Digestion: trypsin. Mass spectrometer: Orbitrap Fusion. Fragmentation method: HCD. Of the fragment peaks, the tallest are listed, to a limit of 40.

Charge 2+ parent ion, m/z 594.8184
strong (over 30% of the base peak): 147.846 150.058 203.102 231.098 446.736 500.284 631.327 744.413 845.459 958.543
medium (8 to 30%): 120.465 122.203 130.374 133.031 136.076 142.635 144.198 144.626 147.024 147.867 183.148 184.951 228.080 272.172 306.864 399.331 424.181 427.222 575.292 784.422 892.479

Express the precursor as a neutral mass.
First m/z − 1.00728, then × 2: 1187.622 Da.

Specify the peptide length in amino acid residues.
Peptide length = 10 residues.

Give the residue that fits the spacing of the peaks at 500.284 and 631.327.
The spacing comes out at 131.043. That corresponds to methionine (M), residue mass 131.040.

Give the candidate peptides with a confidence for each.
TELTLMVEPR
Confidence in the match: secure
Other possibilities: none found

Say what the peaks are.
272.172 is y2, 500.284 is y4, 631.327 is y5, 744.413 is y6, 845.459 is y7, 958.543 is y8, 231.098 is b2, 427.222 is b4-H2O, 203.102 is a2

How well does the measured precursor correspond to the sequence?
A theoretical m/z of 594.8183 puts the error at +0.2 ppm.

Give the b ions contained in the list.
b2.